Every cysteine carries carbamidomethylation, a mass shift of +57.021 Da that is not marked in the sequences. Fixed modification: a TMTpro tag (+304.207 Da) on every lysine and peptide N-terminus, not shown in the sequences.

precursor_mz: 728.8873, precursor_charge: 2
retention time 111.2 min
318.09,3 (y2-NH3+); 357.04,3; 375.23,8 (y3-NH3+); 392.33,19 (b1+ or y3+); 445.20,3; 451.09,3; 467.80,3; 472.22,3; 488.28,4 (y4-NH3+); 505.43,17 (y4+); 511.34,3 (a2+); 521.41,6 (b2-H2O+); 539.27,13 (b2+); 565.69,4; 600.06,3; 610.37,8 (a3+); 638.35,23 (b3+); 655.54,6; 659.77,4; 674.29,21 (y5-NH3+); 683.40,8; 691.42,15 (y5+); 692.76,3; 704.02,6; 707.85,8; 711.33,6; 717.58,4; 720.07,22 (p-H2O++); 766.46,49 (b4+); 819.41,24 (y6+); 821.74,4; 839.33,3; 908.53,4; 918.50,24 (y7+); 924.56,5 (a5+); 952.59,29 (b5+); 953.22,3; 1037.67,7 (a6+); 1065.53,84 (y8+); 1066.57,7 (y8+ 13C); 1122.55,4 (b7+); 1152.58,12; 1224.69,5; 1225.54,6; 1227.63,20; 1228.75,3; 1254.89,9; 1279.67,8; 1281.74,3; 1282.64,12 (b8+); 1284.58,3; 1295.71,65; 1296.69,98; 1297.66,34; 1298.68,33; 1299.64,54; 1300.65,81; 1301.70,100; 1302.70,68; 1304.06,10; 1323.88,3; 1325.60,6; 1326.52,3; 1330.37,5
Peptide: SFVQWLGCR [0.99]
Elemental formula: C60[13C]7H102N16[15N]2O16S; Explained intensity: 37%; From protein: Protein O-GlcNAcase (OGA, O60502); Location: 656-664; Species: Homo sapiens; Order not shown by the fragments: L6-G7

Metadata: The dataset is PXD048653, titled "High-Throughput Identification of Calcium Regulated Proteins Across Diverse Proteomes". The biological source of the sample is Homo sapiens. The sample: strain: HEK293T; material: cell lysate, soluble fraction after heating; treatment: thermal gradient 42-62 °C (PISA); fraction: 3. The peptides come from proteins digested with trypsin. Spectra were acquired by CID fragmentation; the instrument was Orbitrap Eclipse. Fragment masses are of low resolution, good to about 0.5 m/z.